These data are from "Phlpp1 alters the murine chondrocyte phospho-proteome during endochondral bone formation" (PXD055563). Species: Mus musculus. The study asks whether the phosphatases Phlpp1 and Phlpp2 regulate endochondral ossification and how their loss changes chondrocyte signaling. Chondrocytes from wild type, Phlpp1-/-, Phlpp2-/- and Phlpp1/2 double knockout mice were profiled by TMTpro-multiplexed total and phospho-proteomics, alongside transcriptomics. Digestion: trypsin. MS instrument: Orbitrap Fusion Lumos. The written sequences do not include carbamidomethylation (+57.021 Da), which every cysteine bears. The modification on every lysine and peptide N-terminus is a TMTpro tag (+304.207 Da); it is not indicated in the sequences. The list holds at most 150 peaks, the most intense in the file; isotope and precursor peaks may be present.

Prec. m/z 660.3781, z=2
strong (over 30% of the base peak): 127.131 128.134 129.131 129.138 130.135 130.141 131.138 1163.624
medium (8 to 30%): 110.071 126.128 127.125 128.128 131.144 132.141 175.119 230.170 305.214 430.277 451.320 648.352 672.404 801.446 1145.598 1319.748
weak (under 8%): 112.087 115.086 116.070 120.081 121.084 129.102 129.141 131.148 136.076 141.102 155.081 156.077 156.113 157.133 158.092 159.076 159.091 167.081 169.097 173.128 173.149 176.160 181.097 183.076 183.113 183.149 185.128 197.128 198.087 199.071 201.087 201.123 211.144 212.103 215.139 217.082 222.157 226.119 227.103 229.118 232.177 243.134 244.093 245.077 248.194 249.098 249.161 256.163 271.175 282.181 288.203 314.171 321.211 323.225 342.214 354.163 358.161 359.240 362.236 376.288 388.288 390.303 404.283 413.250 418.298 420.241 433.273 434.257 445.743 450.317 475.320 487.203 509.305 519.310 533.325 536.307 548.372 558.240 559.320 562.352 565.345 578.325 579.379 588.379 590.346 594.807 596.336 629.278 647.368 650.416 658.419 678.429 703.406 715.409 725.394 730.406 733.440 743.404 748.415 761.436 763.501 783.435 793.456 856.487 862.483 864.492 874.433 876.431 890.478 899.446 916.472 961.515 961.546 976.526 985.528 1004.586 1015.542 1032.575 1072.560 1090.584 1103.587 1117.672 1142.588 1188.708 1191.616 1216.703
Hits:
#1 VDELEAALR [0.99]
Modifications: only the fixed ones
Formula: C51[13C]7H99N13[15N]2O19
Theoretical neutral mass: 1318.7417 Da
Error: -0.1 ppm
Share of listed intensity explained: 62%
Measured neutral mass: 1318.742 Da
Order not fixed by the main ion series: none
Fragment matches:
y1	175.119
y2	288.203
y3	359.240
y4	430.277
y5	559.320
y6	672.404
y7	801.446
y8	916.472
b1	404.283
b2	519.310
b3	648.352
b4	761.436
b5	890.478
b6	961.515
y1-NH3	158.092
y2-NH3	271.175
y3-NH3	342.214
y4-NH3	413.250
y7-H2O	783.435
y8-NH3	899.446
a1	376.288
a4	733.440
a5	862.483
p	1319.748
int. LEA	314.171
int. DEL	358.161
int. DELE	487.203
immonium R-NH3	112.087
intact tag	305.214
reporter ion	126.128
reporter ion	127.125
reporter ion	127.131
reporter ion	128.128
reporter ion	128.134
reporter ion	129.131
reporter ion	129.138
reporter ion	129.141
reporter ion	130.135
reporter ion	130.141
reporter ion	131.138
reporter ion	131.144
reporter ion	131.148
reporter ion	132.141